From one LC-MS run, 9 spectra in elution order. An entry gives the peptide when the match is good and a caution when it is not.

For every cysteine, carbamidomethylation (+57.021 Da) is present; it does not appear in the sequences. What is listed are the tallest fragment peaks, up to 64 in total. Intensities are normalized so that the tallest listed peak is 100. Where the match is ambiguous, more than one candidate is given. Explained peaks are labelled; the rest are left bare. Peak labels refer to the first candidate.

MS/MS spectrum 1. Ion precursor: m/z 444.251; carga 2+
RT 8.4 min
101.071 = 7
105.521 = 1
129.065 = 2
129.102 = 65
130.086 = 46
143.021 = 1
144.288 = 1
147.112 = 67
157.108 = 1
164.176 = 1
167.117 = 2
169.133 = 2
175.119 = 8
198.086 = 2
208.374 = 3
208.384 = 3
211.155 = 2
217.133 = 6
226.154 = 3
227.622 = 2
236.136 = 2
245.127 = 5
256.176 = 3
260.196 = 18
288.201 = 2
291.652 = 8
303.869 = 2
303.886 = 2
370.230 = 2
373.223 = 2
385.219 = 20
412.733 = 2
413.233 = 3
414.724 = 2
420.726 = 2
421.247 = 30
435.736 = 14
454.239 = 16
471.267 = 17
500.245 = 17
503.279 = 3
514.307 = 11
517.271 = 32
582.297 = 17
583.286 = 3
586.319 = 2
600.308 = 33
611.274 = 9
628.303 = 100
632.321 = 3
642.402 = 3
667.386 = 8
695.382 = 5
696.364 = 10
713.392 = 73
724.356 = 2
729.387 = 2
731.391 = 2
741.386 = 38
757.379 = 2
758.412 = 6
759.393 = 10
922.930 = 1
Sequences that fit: unassigned

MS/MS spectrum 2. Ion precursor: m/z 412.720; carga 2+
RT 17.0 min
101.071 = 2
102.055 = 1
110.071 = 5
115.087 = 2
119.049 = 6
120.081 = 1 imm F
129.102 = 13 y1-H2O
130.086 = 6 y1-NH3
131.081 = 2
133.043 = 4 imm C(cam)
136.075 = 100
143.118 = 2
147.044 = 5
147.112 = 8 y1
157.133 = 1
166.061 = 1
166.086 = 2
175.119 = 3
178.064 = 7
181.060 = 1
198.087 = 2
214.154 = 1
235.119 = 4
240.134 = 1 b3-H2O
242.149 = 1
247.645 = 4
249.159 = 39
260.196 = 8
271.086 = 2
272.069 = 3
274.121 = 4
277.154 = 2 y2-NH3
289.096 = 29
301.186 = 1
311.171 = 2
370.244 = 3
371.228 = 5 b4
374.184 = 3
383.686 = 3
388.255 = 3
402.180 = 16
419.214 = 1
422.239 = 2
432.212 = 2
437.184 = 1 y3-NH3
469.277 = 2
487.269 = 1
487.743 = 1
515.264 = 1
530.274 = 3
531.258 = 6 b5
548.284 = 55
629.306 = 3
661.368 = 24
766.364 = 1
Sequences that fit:
1) ISGLCFK (prob. 40%)

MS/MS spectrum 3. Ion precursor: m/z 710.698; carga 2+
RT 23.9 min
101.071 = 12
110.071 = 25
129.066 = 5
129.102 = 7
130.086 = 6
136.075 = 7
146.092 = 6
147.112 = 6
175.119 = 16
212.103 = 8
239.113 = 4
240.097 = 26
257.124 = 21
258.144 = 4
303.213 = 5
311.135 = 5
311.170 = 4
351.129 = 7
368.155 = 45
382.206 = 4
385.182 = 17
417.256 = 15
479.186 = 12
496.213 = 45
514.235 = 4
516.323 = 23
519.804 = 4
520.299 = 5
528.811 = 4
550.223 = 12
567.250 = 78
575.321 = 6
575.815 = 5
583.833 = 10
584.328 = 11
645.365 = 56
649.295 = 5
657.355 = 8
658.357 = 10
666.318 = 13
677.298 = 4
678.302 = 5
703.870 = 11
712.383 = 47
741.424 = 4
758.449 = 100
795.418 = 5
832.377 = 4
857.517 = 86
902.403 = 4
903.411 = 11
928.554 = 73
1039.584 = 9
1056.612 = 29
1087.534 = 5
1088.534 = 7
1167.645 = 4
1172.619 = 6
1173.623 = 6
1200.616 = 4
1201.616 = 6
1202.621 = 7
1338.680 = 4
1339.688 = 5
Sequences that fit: none found

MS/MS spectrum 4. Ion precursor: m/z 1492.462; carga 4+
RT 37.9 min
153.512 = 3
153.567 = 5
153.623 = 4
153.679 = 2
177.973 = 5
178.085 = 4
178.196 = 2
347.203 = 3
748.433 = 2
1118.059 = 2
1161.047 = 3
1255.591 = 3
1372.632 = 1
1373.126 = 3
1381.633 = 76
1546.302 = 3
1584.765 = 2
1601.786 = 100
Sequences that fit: no confident match

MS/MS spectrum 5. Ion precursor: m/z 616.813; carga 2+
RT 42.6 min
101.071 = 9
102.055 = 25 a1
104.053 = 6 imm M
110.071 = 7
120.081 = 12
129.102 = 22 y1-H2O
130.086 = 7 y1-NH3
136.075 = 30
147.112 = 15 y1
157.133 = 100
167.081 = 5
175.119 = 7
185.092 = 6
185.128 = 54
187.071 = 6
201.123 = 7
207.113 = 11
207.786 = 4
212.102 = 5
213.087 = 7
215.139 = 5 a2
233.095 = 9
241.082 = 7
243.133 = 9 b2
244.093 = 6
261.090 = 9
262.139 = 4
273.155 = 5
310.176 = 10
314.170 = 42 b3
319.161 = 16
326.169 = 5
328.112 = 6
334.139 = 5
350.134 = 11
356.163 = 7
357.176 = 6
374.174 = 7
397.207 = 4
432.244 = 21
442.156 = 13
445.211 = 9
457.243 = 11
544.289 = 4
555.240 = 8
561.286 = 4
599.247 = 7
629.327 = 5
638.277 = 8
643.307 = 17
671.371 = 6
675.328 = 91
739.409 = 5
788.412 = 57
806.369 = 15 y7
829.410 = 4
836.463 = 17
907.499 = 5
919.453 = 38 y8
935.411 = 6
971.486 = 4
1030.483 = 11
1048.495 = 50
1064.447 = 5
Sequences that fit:
1) ELAIDNIMGEK (prob. 60%)
Probably mixed in: NPDDITQEEYGEFYK [z=3] - b2 212.10, y2 310.18, b4 442.16, y3 457.24, b5 555.24, y5 643.31, y7 935.41, y8 1064.45

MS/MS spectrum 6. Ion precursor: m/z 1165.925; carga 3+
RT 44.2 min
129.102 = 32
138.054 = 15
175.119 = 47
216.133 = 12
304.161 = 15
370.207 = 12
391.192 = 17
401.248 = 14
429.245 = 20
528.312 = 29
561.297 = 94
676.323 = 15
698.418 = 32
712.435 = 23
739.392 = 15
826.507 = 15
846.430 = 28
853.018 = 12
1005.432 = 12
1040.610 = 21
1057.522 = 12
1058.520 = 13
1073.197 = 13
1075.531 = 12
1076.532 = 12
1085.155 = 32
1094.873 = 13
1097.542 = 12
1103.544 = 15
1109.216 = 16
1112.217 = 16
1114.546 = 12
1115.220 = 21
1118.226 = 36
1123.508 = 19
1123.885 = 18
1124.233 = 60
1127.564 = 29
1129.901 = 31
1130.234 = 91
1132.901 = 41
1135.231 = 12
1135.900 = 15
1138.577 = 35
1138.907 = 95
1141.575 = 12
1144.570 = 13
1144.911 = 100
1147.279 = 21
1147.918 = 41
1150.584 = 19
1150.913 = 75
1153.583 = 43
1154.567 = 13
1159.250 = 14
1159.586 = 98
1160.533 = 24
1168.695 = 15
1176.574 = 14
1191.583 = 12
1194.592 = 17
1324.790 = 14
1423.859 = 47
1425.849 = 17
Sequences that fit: not identified

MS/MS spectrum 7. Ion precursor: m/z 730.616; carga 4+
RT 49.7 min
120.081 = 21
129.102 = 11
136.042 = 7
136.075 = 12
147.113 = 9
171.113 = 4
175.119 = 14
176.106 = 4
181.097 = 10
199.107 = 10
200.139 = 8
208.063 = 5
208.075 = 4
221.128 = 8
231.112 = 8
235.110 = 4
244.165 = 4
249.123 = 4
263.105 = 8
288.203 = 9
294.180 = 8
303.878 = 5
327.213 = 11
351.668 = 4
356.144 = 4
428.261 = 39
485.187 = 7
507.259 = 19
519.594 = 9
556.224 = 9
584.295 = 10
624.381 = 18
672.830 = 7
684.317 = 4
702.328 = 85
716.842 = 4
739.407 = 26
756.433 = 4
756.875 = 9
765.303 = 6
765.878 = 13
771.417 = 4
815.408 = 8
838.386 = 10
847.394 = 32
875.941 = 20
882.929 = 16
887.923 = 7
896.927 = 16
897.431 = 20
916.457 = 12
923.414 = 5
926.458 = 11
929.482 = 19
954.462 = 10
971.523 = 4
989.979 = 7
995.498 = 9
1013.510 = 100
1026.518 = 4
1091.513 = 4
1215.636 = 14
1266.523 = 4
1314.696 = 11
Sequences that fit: unassigned

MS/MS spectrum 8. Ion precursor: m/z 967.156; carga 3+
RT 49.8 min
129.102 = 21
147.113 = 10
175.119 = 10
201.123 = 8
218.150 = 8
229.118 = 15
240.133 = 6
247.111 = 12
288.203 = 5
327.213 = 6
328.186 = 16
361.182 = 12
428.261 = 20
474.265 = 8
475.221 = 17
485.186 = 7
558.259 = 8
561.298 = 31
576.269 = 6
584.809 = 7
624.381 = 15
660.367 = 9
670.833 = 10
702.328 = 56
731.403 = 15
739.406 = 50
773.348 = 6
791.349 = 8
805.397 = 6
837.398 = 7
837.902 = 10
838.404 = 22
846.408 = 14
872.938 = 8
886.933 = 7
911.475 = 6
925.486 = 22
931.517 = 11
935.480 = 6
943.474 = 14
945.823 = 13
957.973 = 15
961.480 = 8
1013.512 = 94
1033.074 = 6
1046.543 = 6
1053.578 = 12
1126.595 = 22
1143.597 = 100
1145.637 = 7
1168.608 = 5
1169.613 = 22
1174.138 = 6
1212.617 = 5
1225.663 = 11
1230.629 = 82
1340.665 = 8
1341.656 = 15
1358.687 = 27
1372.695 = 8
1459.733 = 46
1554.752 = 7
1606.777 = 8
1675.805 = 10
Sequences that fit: no reliable match
Some peaks fit a peptide that may have been co-isolated: RVATPVDWKDGDSVM[Oxidation]VLPTIPEEEAK [z=3] - y1 147.11, y2 218.15, b3 327.21, b4 428.26, b6 624.38, y6 702.33, b7 739.41, b8 925.49, y9 1013.51, b9 1053.58, y10 1126.60, b10 1168.61, y11 1225.66, b12 1340.67, y12 1372.70

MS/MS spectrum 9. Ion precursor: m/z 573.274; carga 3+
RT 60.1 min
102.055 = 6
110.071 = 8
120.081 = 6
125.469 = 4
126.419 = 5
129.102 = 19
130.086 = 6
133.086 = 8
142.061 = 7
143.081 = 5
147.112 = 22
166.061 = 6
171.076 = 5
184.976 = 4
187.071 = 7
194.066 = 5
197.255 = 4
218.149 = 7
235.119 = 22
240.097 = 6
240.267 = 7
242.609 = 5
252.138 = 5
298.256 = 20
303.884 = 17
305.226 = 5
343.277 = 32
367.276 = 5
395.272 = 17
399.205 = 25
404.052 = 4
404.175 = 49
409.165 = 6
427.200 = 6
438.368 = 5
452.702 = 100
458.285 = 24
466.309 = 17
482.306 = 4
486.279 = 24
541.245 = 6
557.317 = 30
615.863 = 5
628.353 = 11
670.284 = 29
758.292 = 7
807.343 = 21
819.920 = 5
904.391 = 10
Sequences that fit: no peptide assigned

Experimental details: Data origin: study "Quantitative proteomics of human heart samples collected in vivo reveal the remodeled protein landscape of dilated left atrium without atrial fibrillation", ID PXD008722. The biological material was derived from Homo sapiens. The sample: material: right atrium biopsy; clinical group: mitral valve regurgitation; fraction: 12. The peptides result from digestion with trypsin. Instrument and fragmentation method: Q Exactive, HCD.